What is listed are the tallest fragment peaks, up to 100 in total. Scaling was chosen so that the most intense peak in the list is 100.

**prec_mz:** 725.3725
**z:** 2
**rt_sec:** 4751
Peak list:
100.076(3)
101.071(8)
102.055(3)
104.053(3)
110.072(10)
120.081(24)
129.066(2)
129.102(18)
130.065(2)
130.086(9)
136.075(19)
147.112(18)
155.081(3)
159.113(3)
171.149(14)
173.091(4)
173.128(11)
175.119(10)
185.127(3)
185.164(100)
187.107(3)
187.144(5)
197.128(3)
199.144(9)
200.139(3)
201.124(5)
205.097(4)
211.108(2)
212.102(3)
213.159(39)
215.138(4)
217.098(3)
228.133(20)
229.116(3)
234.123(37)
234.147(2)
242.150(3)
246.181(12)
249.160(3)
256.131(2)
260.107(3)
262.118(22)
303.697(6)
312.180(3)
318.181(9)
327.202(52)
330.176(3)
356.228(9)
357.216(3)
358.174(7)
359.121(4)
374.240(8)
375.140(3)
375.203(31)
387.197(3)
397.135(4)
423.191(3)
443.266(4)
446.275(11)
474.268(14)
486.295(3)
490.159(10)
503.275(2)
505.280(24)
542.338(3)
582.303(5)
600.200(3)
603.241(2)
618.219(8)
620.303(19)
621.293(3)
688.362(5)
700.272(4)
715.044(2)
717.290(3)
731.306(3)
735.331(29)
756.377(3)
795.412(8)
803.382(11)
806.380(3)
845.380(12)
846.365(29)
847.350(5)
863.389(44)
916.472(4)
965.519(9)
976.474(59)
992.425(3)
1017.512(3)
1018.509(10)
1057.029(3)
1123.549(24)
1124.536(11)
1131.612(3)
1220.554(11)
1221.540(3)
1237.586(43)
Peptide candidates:
1. VINFLQDDMQVK (very strong)
Chemical formula: C64H104N16O20S
Calculated monoisotopic mass: 1448.7334 Da
Mass error: -2.0 ppm
Matched intensity: 71%
Bonds covered: 10 of 11
Neutral mass: 1448.730 Da
Assigned peaks: 147.112 is y1, 246.181 is y2, 374.240 is y3, 505.280 is y4, 620.303 is y5, 735.331 is y6, 863.389 is y7, 976.474 is y8, 1123.549 is y9, 1237.586 is y10, 213.159 is b2, 327.202 is b3, 474.268 is b4, 129.102 is y1-H2O, 130.086 is y1-NH3, 356.228 is y3-H2O, 357.216 is y3-NH3, 845.380 is y7-H2O, 846.365 is y7-NH3, 423.191 is y7-H2O++, 1220.554 is y10-NH3, 185.164 is a2, 446.275 is a4, 200.139 is internal IN-CO, 228.133 is internal IN, 234.123 is internal NF-CO, 242.150 is internal LQ, 260.107 is internal MQ, 262.118 is internal NF, 359.121 is internal QDD, 375.203 is internal INF, 490.159 is internal QDDM, 101.071 is immonium Q, 104.053 is immonium M, 120.081 is immonium F

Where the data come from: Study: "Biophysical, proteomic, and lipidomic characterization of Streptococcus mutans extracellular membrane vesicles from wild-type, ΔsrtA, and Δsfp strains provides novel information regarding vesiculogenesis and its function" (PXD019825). Sample organism: Streptococcus mutans serotype C. Conditions of this sample: material: cytoplasmic membrane; medium: Terleckyj defined medium; genotype: srtA deletion. Protease used: trypsin. The mass spectrometer was Q Exactive HF.